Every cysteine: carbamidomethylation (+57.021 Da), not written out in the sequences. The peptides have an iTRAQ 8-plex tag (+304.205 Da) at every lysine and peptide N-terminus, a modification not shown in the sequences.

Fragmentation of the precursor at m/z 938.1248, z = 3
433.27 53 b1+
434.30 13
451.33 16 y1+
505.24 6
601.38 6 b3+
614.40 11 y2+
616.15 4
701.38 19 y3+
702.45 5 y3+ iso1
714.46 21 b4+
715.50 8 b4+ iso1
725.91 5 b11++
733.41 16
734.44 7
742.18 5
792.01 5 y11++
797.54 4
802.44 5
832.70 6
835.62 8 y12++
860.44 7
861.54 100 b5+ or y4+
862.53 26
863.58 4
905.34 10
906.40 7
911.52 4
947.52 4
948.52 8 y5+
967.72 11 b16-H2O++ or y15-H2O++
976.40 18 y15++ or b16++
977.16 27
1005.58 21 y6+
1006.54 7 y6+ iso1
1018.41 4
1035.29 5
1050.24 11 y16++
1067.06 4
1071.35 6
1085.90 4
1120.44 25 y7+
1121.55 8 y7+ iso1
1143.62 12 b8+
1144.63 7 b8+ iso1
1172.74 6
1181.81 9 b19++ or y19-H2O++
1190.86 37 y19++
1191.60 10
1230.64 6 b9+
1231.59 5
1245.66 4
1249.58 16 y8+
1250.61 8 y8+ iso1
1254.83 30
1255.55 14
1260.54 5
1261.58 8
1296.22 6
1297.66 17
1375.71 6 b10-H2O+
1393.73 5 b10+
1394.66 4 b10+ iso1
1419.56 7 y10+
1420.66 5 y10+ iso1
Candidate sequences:
  QPAIM(ox)PGQSYGLEDGSCSYK 99%
Theoretical neutral mass: 2811.3669 Da
Intensity explained: 63%
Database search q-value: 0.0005
Measured neutral mass: 2811.353 Da

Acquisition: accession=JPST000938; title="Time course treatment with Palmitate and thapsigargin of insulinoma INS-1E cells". The sample under study is from Rattus rattus. The sample: material: INS-1E insulinoma cells; strain: INS-1E. Protease: trypsin. Instrument: LTQ Orbitrap Velos (fragmentation by CID). Fragment masses are of low resolution, good to about 0.5 m/z.